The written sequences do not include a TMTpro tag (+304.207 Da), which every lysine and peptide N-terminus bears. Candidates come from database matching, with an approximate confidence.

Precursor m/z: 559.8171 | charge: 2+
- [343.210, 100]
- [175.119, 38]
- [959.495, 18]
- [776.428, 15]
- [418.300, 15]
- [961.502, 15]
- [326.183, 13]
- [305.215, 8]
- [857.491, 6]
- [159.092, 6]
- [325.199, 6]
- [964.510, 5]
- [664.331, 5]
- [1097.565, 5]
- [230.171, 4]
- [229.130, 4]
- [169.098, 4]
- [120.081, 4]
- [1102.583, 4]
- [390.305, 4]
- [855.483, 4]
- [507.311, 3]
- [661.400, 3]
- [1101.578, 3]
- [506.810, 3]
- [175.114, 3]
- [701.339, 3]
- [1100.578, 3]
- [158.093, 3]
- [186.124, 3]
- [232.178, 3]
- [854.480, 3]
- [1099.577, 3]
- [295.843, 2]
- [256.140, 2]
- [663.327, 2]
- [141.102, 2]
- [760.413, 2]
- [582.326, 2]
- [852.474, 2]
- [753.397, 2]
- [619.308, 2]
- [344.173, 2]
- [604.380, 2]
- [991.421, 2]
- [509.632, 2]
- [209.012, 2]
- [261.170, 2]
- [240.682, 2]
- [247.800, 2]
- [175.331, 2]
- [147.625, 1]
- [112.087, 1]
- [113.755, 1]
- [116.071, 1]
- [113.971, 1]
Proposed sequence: LWGDPAR
P(correct): 80%
Alternatives: other [20%]
Precursor neutral mass: 1117.620 Da
Ion assignments: {"112.087": "imm(R-NH3)", "141.102": "PA-CO internal", "158.093": "y1-NH3", "159.092": "imm(W)", "169.098": "PA internal", "175.119": "y1", "229.130": "y2-NH3", "305.215": "cleaved tag", "325.199": "y3-H2O", "326.183": "y3-NH3", "343.210": "y3", "390.305": "a1", "418.300": "b1", "604.380": "b2", "661.400": "b3", "701.339": "y6", "776.428": "b4"}

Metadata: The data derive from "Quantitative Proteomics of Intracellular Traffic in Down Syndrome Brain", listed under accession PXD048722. The sample was prepared from Mus musculus. Conditions of this sample: strain: Ts65Dn x B6C3F1 offspring; material: cerebral cortex synaptic fraction; extract: Triton-insoluble synaptic fraction. Proteolysis: trypsin. Data were collected on Orbitrap Fusion.